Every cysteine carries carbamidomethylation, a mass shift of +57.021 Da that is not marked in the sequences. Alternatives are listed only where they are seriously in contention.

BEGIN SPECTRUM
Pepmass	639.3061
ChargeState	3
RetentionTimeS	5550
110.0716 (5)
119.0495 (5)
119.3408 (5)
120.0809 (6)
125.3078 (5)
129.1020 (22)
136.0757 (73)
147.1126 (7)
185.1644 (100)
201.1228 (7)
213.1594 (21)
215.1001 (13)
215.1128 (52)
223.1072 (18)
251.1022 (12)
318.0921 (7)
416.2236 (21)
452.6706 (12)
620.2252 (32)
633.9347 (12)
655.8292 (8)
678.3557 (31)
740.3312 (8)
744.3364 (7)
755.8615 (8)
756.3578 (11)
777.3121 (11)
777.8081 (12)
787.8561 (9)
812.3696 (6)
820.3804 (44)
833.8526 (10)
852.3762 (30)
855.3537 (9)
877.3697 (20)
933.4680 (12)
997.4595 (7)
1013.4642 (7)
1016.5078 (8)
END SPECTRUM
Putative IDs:
1. VIESDDFIEKEM(ox)AM(ox)VK | probable, 90%
Precursor error: +0.5 ppm | Intensity explained: 43% | Bond coverage: 6 of 15 | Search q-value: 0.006 | Neutral mass: 1914.896 Da | Residues whose order the peaks leave open: V1-I2, D5-I8, E9-K10, E11-V15
Explained peaks: imm F = 120.0809; y1-H2O = 129.1020; y1 = 147.1126; a2 = 185.1644; b2 = 213.1594; internal SDD = 318.0921; y6 = 740.3312; y12^2+ = 744.3364; y13-CH4SO^2+ = 755.8615; y13-CH4SO^2+ iso1 = 756.3578; y13^2+ = 787.8561; y14-CH4SO^2+ = 820.3804; y14^2+ = 852.3762; y8-CH4SO = 933.4680; y8 = 997.4595

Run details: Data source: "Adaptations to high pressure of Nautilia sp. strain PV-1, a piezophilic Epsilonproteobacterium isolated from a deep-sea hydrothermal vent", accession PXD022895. Organism: Nautilia sp. PV-1. Cells lysed in Laemmli buffer with sonication and urea, SDS-PAGE gel bands trypsin-digested, peptides desalted on a precolumn and separated on a 75 µm nano column; label-free spectral counting on Q Exactive HF with nanoelectrospray. Protein cleavage by trypsin. The mass spectrometer was Q Exactive HF.